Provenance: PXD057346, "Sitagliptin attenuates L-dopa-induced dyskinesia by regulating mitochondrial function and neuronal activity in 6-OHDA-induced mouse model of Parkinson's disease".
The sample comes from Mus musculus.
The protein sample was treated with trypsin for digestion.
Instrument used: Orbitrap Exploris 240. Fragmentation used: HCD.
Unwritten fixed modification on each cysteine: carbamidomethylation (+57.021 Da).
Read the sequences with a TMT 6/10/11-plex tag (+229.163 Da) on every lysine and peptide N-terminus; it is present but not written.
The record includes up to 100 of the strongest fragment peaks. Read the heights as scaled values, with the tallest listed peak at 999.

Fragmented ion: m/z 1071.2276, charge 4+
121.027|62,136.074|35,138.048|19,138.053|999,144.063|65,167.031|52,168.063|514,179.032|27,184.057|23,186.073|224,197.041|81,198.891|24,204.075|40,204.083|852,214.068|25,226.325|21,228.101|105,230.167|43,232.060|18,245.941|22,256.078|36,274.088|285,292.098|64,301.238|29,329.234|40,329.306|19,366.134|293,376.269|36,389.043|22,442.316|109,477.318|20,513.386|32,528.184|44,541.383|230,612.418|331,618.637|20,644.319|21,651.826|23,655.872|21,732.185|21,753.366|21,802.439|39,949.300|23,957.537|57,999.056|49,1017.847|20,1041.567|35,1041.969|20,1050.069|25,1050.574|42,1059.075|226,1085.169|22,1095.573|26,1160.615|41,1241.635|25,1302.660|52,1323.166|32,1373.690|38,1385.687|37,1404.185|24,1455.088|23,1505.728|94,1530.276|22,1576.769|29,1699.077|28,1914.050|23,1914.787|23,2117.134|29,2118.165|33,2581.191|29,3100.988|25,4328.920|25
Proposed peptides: {"VLVAPPSEEANTTK carrying about 2368 Da of N-glycan of unsettled composition": "good"}
Neutral mass: 4280.881 Da
Assigned peaks:
376.269	y1
477.318	y2
1302.660	y10
1373.690	y11
329.234	b1
442.316	b2
541.383	b3
612.418	b4
301.238	a1
513.386	a3
138.053	HexNAc fragment
144.063	HexNAc fragment
168.063	HexNAc-2H2O
186.073	HexNAc-H2O
204.083	HexNAc
274.088	NeuAc-H2O
292.098	NeuAc
366.134	HexHexNAc
528.184	Hex2HexNAc
957.537	Y0^2
1059.075	Y1^2
1160.615	Y2^2
1241.635	Y3^2
2117.134	Y1
230.167	tag ion